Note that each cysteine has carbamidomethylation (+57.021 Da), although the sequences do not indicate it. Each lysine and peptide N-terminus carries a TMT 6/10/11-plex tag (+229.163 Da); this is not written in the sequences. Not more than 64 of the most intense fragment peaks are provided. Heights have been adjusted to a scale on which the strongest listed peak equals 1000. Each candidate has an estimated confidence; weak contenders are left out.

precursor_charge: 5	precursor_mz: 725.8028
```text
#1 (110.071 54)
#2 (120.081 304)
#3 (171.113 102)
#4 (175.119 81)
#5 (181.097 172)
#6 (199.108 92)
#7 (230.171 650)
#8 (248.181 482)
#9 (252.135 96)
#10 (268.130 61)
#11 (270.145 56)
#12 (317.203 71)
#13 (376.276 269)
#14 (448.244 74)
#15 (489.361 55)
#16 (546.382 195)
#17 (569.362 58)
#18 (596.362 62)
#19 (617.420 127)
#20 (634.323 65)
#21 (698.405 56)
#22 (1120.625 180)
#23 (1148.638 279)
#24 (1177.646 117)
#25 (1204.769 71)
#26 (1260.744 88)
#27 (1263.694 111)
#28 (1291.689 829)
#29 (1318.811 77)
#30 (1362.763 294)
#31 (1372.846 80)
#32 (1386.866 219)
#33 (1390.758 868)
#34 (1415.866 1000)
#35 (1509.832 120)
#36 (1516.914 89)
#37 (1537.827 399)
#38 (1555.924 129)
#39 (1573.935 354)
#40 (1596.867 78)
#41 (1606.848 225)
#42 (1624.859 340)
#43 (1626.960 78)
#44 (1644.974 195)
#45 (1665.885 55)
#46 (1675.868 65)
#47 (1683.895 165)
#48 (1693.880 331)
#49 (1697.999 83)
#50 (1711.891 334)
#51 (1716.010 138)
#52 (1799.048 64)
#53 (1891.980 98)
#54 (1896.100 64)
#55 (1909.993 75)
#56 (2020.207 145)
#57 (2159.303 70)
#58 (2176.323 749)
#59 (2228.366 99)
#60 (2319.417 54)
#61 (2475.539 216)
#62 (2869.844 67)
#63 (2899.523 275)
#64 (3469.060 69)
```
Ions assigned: y1 +K = 376.28, y2 +L = 489.36, y3 +G = 546.38, y4 +A = 617.42, y7 +KET = 1204.77, y8 +N = 1318.81, y9 +P = 1415.87, y10 +T = 1516.91, y11 +G = 1573.94, y12 +A = 1644.97, y13 +A = 1716.01, b1 +S = 317.20, b2 +M = 448.24, b3 +W = 634.32, b5 +EK = 1120.63, b6 +G = 1177.65, b7 +N = 1291.69, b8 +V = 1390.76, b9 +F = 1537.83, b10 +S = 1624.86, b11 +S = 1711.89, b13 +PT = 1909.99, y11-H2O = 1555.92, y12-H2O = 1626.96, y13-H2O = 1698.00, y14-H2O = 1799.05, y15-H2O = 1896.10, b10-H2O = 1606.85, b11-H2O = 1693.88, b13-H2O = 1891.98, a7 = 1263.69, a8 = 1362.76, a9 = 1509.83, a10 = 1596.87, a11 = 1683.90, internal GL = 171.11, internal PT-H2O = 181.10, internal PT = 199.11, internal PTA-H2O = 252.14, internal PTA = 270.15, internal PNK = 569.36, internal PNKE = 698.41, immonium F = 120.08, tag ion = 230.17
Putative peptide: SMWEKGNVFSSPTAAGTPNKETAGLK (confidence 0.99)
Mods: only the fixed ones; Calculated monoisotopic mass: 3623.9793 Da; Share of listed intensity explained: 74%; From protein: Caldesmon (CALD1, Q05682); Location: 714-739; Species: Homo sapiens; Precursor neutral mass: 3623.978 Da; Residues whose order the peaks leave open: E4-K5, P12-T13, K20-T22

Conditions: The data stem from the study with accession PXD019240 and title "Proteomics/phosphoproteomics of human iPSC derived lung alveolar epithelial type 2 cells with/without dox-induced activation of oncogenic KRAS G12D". The analysed material came from Homo sapiens. Conditions of this sample: strain: iPSC line with NKX2-1 GFP and SFTPC tdTomato reporters; material: iPSC-derived alveolar epithelial type 2 cells; genotype: doxycycline-inducible KRAS G12D in AAVS1; extract: whole proteome; tmt mix: doxycycline vs vehicle. The digest was prepared with trypsin. The data come from Q Exactive HF-X. Fragment m/z values are singly charged equivalents where a charge could be assigned, and as recorded otherwise.